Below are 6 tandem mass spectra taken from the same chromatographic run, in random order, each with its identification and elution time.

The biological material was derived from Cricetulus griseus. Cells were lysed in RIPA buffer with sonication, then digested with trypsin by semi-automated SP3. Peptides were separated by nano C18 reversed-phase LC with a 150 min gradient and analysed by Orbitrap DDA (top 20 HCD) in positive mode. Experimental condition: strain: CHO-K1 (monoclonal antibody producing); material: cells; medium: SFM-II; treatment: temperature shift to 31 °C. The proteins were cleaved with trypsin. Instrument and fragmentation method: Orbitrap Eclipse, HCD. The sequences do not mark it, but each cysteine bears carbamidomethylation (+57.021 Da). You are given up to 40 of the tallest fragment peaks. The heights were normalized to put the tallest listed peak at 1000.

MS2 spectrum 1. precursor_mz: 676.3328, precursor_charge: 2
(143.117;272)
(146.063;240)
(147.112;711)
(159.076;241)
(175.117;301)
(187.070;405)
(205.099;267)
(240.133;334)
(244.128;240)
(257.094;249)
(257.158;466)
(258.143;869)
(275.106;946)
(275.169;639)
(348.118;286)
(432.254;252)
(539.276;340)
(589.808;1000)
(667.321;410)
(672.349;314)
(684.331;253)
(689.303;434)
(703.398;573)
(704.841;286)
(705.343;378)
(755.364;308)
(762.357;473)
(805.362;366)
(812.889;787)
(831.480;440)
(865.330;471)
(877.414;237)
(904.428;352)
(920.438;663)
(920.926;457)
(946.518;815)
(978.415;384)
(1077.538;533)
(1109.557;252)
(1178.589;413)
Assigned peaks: [(147.11, "y1"), (275.17, "y2"), (703.40, "y6"), (831.48, "y7"), (946.52, "y8"), (1077.54, "y9"), (539.28, "y9++"), (1178.59, "y10"), (589.81, "y10++"), (275.11, "b2"), (865.33, "b7"), (978.42, "b8"), (257.16, "y2-H2O"), (258.14, "y2-NH3"), (257.09, "b2-H2O"), (146.06, "a1"), (667.32, "precursor-H2O++"), (244.13, "DK internal"), (348.12, "TMD internal")]
ID: (ac)-MTMDKSELVQK - 99%
Retention time: 63.8 min

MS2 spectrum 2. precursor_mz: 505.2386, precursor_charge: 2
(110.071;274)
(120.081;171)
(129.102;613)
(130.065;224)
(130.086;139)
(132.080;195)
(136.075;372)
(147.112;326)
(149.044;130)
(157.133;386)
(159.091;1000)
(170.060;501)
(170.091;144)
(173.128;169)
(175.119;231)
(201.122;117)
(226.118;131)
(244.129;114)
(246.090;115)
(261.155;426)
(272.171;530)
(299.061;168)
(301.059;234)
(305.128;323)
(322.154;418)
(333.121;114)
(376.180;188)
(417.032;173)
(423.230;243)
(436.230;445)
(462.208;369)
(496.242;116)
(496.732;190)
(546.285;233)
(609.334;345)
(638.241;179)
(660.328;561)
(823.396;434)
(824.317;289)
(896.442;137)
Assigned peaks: [(147.11, "y1"), (261.16, "y2"), (376.18, "y3"), (546.29, "y5"), (660.33, "y6"), (823.40, "y7"), (129.10, "y1-H2O"), (130.09, "y1-NH3"), (244.13, "y2-NH3"), (322.15, "a2"), (136.08, "imm. Y"), (159.09, "imm. W")]
ID: WYNGIDNK - 99%
Retention time: 48.0 min

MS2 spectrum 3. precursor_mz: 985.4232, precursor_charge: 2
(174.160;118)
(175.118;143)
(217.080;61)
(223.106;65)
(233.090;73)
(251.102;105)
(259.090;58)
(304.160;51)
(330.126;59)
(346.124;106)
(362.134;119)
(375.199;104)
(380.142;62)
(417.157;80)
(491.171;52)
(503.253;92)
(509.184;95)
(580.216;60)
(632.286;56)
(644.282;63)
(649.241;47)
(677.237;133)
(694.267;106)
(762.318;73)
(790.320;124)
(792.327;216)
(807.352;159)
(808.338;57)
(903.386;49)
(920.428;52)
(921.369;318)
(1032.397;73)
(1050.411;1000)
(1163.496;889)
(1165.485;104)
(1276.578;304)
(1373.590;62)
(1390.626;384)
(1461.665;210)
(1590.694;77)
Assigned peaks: [(175.12, "y1"), (304.16, "y2"), (375.20, "y3"), (503.25, "y4"), (792.33, "y6"), (921.37, "y7"), (1050.41, "y8"), (1163.50, "y9"), (1276.58, "y10"), (1390.63, "y11"), (1461.67, "y12"), (1590.69, "y13"), (251.10, "b2"), (380.14, "b3"), (509.18, "b4"), (580.22, "b5"), (694.27, "b6"), (807.35, "b7"), (920.43, "b8"), (1032.40, "y8-H2O"), (1373.59, "y11-NH3"), (233.09, "b2-H2O"), (362.13, "b3-H2O"), (491.17, "b4-H2O"), (677.24, "b6-NH3"), (790.32, "b7-NH3"), (223.11, "a2"), (217.08, "SE internal"), (259.09, "EE internal"), (330.13, "EEA internal"), (346.12, "SEE internal"), (417.16, "SEEA internal")]
ID: YSEEANLIEECEQAER - 99%
Retention time: 71.1 min

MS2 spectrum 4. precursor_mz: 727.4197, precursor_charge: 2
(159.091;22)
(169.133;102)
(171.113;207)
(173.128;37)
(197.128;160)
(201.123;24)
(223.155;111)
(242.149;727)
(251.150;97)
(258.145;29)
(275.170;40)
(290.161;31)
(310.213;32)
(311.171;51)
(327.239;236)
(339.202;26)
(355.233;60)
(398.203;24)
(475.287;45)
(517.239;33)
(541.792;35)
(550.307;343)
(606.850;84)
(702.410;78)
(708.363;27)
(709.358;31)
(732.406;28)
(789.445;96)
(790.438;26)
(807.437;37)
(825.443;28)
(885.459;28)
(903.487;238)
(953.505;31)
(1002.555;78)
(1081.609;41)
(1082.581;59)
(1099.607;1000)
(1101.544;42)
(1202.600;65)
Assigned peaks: [(275.17, "y2"), (475.29, "y4"), (702.41, "y7"), (789.45, "y8"), (903.49, "y9"), (1002.56, "y10"), (1099.61, "y11"), (550.31, "y11++"), (606.85, "y12++"), (171.11, "b2"), (242.15, "b3"), (355.23, "b4"), (258.15, "y2-NH3"), (1082.58, "y11-NH3"), (541.79, "y11-NH3++"), (327.24, "a4"), (169.13, "PV-CO internal"), (173.13, "TV-CO internal"), (197.13, "PV internal"), (201.12, "TV internal"), (310.21, "LPV internal"), (311.17, "PVN internal"), (339.20, "GALP internal"), (398.20, "PVNS internal")]
ID: LGALPVNSGGLTVQK - 99%
Retention time: 74.1 min

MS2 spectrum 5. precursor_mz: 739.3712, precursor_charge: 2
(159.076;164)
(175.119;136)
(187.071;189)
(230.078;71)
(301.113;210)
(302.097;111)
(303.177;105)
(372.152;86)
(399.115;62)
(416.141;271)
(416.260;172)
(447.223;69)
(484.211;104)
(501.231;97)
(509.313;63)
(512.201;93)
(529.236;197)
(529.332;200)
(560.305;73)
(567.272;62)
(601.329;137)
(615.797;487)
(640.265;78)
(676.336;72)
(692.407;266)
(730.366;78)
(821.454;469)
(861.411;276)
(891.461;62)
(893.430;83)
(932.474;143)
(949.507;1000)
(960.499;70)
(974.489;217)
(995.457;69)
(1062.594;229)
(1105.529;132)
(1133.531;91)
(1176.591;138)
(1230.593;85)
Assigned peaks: [(175.12, "y1"), (303.18, "y2"), (416.26, "y3"), (692.41, "y5"), (821.45, "y6"), (949.51, "y7"), (1062.59, "y8"), (187.07, "b2"), (302.10, "b3"), (416.14, "b4"), (932.47, "y7-NH3"), (399.12, "b4-NH3"), (512.20, "b5-NH3"), (159.08, "a2"), (730.37, "precursor-H2O++"), (230.08, "DN internal")]
ID: DADNIQEYLLQR - 90%
Another precursor seems to contribute: DGQAMLWDLNEGK/2 at m/z 738.84, with b3 301.11, b4 372.15, y4 447.22, y5 560.31, y7 861.41, y8 974.49, y9 1105.53
Retention time: 95.1 min

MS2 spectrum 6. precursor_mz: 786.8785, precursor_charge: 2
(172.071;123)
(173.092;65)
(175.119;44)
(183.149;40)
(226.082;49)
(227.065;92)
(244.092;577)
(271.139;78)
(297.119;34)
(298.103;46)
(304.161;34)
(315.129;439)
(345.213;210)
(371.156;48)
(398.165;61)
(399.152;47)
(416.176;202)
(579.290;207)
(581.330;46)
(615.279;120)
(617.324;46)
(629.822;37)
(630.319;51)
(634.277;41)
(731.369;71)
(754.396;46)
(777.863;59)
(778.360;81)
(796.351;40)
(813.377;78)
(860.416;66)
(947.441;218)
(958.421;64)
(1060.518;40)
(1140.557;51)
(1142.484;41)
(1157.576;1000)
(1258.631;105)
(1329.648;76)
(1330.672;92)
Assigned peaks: [(345.21, "y3"), (617.32, "y6"), (731.37, "y7"), (860.42, "y8"), (947.44, "y9"), (1060.52, "y10"), (1157.58, "y11"), (579.29, "y11++"), (1258.63, "y12"), (629.82, "y12++"), (1329.65, "y13"), (244.09, "b2"), (315.13, "b3"), (416.18, "b4"), (1140.56, "y11-NH3"), (226.08, "b2-H2O"), (227.07, "b2-NH3"), (297.12, "b3-H2O"), (298.10, "b3-NH3"), (398.17, "b4-H2O"), (399.15, "b4-NH3"), (777.86, "precursor-H2O++"), (778.36, "precursor-NH3++"), (173.09, "AT internal"), (630.32, "y12++ 13C")]
ID: DQATPLSENSGQPTK - 99%
Retention time: 41.7 min